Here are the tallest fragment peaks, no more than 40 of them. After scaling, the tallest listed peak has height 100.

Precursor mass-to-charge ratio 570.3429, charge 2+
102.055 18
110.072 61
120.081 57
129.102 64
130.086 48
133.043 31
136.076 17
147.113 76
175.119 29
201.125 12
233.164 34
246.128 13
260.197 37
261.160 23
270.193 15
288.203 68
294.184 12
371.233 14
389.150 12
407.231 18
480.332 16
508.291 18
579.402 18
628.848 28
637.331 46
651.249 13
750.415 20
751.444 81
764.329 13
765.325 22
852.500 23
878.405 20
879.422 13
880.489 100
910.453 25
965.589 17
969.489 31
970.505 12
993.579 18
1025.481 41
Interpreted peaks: 102.055 [imm E] | 129.102 [y1-18] | 130.086 [y1-17] | 147.113 [y1] | 260.197 [y2] | 270.193 [b2] | 371.233 [y3-18] | 480.332 [b4] | 579.402 [b5] | 751.444 [b7] | 852.500 [a8] | 880.489 [b8] | 993.579 [b9]
Putative peptide: RIPLVGDELK (0.99)
Formula: C51H90N14O15
Mass error: +0.2 ppm
Observed mass: 1138.671 Da
Residues the ladder does not order: R1-I2, P3-L4, G6-D7

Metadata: Proteins were subjected to digestion with trypsin. MS instrument: Q Exactive.